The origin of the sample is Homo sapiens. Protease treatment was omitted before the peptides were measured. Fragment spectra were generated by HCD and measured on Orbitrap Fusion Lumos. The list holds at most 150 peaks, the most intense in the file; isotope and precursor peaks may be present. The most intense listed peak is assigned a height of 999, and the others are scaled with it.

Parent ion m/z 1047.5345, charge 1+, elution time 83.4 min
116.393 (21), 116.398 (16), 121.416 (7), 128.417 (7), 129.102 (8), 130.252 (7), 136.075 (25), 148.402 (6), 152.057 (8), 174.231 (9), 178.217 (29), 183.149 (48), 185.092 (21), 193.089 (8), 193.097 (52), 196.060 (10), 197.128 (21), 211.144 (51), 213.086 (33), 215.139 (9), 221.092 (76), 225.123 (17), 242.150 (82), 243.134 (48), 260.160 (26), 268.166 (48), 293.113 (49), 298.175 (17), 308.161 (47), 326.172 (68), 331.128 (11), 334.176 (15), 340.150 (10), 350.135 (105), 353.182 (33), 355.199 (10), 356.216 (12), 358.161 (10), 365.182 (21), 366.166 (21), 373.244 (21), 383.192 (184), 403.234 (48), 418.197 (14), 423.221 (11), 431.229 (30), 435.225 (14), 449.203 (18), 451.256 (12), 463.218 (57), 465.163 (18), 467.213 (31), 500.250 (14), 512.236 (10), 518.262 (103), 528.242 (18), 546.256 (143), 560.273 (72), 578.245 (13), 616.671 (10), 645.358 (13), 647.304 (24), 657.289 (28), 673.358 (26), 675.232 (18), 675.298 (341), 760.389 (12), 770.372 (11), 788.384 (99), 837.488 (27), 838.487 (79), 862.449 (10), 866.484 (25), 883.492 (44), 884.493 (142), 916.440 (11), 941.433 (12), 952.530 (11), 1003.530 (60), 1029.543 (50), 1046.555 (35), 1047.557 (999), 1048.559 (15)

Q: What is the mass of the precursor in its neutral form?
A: 1046.527 Da; that is (m/z − 1.00728) times 1.

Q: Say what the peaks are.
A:
675.298 b6+
383.192 b4+
546.256 b5+
350.135 internal GYE
518.262 a5+
788.384 b7+
242.150 y2-H2O+
560.273 internal PLGYE
326.172 b3+
463.218 internal LGYE
268.166 internal PLG
213.086 b2+
431.229 internal PLGY
657.289 b6-H2O+
673.358 internal PLGYEI
260.160 y2+
136.075 Y immonium
647.304 a6+
185.092 a2+
373.244 y3+
365.182 b4-H2O+
528.242 b5-H2O+
298.175 a3+
334.176 internal LGY
760.389 a7+
916.440 b8+
770.372 b7-H2O+
355.199 a4+

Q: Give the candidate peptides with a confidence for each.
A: {"DPLGYEIQL": "near certain, 99%"}